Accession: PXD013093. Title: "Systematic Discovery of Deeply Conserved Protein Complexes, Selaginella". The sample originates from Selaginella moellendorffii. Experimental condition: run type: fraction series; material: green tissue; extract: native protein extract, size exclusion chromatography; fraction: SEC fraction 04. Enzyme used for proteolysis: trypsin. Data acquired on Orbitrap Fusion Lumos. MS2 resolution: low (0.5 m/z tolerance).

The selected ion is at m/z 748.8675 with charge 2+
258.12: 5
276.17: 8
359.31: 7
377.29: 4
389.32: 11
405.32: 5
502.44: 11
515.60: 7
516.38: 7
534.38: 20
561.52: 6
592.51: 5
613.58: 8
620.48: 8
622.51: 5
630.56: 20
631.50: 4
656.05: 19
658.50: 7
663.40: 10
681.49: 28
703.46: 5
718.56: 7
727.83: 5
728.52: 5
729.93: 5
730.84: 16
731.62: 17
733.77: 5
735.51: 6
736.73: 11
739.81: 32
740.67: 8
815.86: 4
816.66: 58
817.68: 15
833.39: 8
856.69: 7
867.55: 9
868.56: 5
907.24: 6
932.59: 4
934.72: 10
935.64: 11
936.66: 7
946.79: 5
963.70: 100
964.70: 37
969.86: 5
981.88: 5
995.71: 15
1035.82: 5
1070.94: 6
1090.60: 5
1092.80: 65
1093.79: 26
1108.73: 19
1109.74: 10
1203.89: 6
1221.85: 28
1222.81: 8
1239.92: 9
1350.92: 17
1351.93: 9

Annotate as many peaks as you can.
[(377.29, "a(4)"), (389.32, "y(3)"), (405.32, "b(4)"), (502.44, "y(4)"), (516.38, "b(5)-H2O"), (534.38, "b(5)"), (613.58, "y(5)-NH3"), (620.48, "y(10)^2"), (630.56, "y(5)"), (631.50, "y(5)+i"), (656.05, "y(11)^2"), (663.40, "b(6)-H2O"), (681.49, "b(6)"), (728.52, "y(6)-NH3"), (735.51, "b(7)-NH3"), (739.81, "p-H2O^2"), (816.66, "y(7)"), (817.68, "y(7)+i"), (867.55, "b(8)"), (868.56, "b(8)+i"), (963.70, "y(8)"), (964.70, "y(8)+i"), (995.71, "b(9)"), (1090.60, "b(10)-H2O"), (1092.80, "y(9)"), (1093.79, "y(9)+i"), (1108.73, "b(10)"), (1109.74, "b(10)+i"), (1203.89, "b(11)-H2O"), (1221.85, "b(11) or y(10)-H2O"), (1239.92, "y(10)"), (1350.92, "b(12)"), (1351.93, "b(12)+i")]

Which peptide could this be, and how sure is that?
* ADAFEFADQLLEK, 99%

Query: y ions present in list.
y3, y4, y5, y7, y8, y9, y10 and y11.

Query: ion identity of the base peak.
The ion at m/z 963.70 is y(8), corresponding to the last 8 residues (FADQLLEK), charge 1+.

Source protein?
TPM domain-containing protein (SELMODRAFT_133436, D8T707), residues 95 to 107 (other genes whose proteins hold it: 2).

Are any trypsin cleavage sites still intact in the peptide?
None were missed.